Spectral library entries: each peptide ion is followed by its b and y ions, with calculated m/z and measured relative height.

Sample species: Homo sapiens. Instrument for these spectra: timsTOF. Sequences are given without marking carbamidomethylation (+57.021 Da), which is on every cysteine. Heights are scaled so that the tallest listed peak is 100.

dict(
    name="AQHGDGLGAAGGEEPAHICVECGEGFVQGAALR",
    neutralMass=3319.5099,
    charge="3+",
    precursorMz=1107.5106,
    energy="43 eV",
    mz=[509.210, 714.426, 861.494, 878.411, 1035.996, 1393.653, 1406.661, 1492.685],
    intensity=[89.6, 100.0, 10.4, 85.8, 40.6, 32.1, 31.1, 60.4],
    assignment=["b5", "y7", "y8", "b10", "y19++", "y13", "y28++", "y30++"]
)

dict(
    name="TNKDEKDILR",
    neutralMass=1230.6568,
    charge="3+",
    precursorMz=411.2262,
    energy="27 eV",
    mz=[288.203, 322.708, 387.229, 401.287, 459.220, 508.790, 516.314, 565.812, 588.262, 644.409, 773.452, 831.384, 888.479],
    intensity=[17.9, 22.6, 19.4, 33.4, 9.4, 16.0, 100.0, 14.7, 11.8, 11.1, 4.9, 5.9, 9.4],
    assignment=["y2", "y5++", "y6++", "y3", "b4", "y8++", "y4", "y9++", "b5", "y5", "y6", "b7", "y7"]
)

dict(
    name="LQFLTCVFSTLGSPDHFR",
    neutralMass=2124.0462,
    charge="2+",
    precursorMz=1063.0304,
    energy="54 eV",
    mz=[389.218, 603.350, 758.358, 928.464, 1116.543, 1263.612],
    intensity=[48.6, 100.0, 37.6, 43.1, 67.9, 87.2],
    assignment=["b3", "b5", "y6", "y8", "y10", "y11"]
)